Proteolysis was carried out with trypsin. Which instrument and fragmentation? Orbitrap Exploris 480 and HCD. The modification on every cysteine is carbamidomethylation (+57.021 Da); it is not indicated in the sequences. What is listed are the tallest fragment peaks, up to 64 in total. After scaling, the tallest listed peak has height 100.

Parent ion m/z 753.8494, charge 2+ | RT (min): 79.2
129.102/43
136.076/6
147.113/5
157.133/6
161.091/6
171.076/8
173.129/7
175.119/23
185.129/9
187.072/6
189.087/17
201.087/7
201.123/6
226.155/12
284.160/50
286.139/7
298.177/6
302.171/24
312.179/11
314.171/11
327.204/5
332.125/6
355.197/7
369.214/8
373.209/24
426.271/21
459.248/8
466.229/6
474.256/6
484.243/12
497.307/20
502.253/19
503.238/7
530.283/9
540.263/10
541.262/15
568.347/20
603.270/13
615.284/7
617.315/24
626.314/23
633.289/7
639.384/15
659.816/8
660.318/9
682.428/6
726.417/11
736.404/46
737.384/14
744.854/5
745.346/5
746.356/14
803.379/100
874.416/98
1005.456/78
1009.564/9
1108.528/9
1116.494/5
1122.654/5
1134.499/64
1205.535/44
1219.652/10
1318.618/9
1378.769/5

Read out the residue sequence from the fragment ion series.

A neutral mass of 1505.684 Da follows from the precursor at m/z 753.8494 with charge 2+.

Beginning at water plus a proton (19.018), read the y ions from the C-terminus:
y1 175.119: +156.101 = R
y2 312.179: +137.060 = H
y3 459.248: +147.069 = F
y4 530.283: +71.035 = A
y5 617.315: +87.032 = S
y6 746.356: +129.041 = E
y7 803.379: +57.023 = G
y8 874.416: +71.037 = A
y9 1005.456: +131.040 = M
y10 1134.499: +129.043 = E
y11 1205.535: +71.036 = A
y12 1318.618: +113.083 = L/I
Gap from the last y ion to MH+: 188.07 = possibly G + M, or S + T

Beginning at a proton (1.007), read the b ions from the N-terminus:
b2 189.087: +188.080 = possibly G + M, or S + T
b3 302.171: +113.084 = L/I
b4 373.209: +71.038 = A
b5 502.253: +129.044 = E
b6 633.289: +131.036 = M

Together the steps give (188.080 Da)LAEMAGESAFHR, with each open stretch written as its mass. L stands for leucine or isoleucine, which have the same mass.

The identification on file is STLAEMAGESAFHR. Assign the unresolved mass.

- ST: calculated 188.080, observed 188.080
Calculated mass 1505.693 Da; observed 1505.684 Da.

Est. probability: 99%
Peak assignments:
175.119,y1
312.179,y2
459.248,y3
530.283,y4
617.315,y5
746.356,y6
803.379,y7
874.416,y8
1005.456,y9
1134.499,y10
1205.535,y11
603.270,y11++
1318.618,y12
659.816,y12++
189.087,b2
302.171,b3
373.209,b4
502.253,b5
633.289,b6
1116.494,y10-H2O
171.076,b2-H2O
284.160,b3-H2O
355.197,b4-H2O
484.243,b5-H2O
615.284,b6-H2O
161.091,a2
474.256,a5
744.854,p-H2O++
745.346,p-NH3++
157.133,int. LA-CO
185.129,int. LA
187.072,int. GE
201.087,int. AE
314.171,int. LAE
332.125,int. AEM
660.318,y12++ iso1